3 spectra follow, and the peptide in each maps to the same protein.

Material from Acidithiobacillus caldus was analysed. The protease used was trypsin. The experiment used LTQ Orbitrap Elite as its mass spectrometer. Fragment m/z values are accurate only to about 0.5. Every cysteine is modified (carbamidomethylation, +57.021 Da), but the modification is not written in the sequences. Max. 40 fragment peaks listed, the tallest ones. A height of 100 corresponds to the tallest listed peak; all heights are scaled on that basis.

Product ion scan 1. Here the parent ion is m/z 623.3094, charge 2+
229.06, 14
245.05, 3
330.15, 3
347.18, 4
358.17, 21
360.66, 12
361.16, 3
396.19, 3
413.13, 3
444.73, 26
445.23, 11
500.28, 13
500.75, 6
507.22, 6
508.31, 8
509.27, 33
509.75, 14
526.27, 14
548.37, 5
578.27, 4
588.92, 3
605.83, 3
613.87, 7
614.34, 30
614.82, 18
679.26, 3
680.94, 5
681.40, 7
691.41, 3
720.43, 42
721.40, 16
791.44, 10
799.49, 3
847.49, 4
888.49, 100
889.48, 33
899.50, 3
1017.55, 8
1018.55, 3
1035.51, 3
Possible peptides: {"IDEPAPEFTAR": 0.99}
Peak annotations: 229.06 is b2, 347.18 is y3, 358.17 is b3, 360.66 is y6 2+, 396.19 is y7 2+, 444.73 is y8 2+, 500.28 is y9-H2O 2+, 508.31 is b5-H2O, 509.27 is y9 2+, 526.27 is b5, 614.34 is precursor-H2O 2+, 720.43 is y6, 721.40 is y6 isotope, 791.44 is y7, 888.49 is y8, 889.48 is y8 isotope, 899.50 is b8, 1017.55 is y9, 1018.55 is y9 isotope

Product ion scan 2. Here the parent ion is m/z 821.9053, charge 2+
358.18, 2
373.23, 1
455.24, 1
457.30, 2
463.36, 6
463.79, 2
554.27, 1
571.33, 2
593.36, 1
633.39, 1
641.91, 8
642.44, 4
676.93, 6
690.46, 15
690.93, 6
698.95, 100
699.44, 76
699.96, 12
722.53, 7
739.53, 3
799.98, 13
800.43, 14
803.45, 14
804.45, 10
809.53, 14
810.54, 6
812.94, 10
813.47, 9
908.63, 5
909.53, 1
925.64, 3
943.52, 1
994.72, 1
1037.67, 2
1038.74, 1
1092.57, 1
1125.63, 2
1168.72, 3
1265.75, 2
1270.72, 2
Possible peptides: {"MDNPMEVSPIRTPR": 0.99}
Peak annotations: 373.23 is y3, 463.36 is y8 2+, 641.91 is y11 2+, 642.44 is y5, 698.95 is y12 2+, 722.53 is y6-NH3, 739.53 is y6, 800.43 is b7-NH3, 809.53 is y7-NH3, 810.54 is y7-NH3 isotope, 812.94 is precursor-H2O 2+, 908.63 is y8-NH3, 909.53 is y8-NH3 isotope, 925.64 is y8, 1037.67 is y9-NH3, 1038.74 is y9-NH3 isotope, 1168.72 is y10-NH3, 1265.75 is y11-NH3

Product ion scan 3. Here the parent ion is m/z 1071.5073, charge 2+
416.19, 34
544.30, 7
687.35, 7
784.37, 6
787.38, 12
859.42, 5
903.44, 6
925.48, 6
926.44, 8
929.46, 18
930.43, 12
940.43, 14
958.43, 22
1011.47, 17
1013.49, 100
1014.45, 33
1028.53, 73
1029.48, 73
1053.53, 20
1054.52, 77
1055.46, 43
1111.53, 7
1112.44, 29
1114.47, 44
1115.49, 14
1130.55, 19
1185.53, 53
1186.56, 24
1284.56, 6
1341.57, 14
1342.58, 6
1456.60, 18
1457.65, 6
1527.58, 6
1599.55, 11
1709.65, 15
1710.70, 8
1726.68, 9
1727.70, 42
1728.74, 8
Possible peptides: {"ALQTSDANGVATPEGWQPGDK": 0.99}
Peak annotations: 416.19 is y4, 544.30 is y5, 687.35 is b7, 784.37 is b8-NH3, 787.38 is y7, 929.46 is a10, 940.43 is b10-NH3, 1011.47 is b11-NH3, 1013.49 is y9, 1014.45 is y9 isotope, 1028.53 is b11, 1111.53 is b12-H2O, 1112.44 is b12-NH3, 1114.47 is y10, 1115.49 is y10 isotope, 1185.53 is y11, 1186.56 is y11 isotope, 1284.56 is y12, 1341.57 is y13, 1342.58 is y13 isotope, 1709.65 is b17-NH3, 1726.68 is b17

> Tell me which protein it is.
Peroxiredoxin (BAE27_01035, A0A1E7YS13).

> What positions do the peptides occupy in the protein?
MDNPMEVSPIRTPR (1-14), IDEPAPEFTAR (15-25), ALQTSDANGVATPEGWQPGDK (165-185).

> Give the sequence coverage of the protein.
The protein has 217 residues and they cover 46 of them (21%).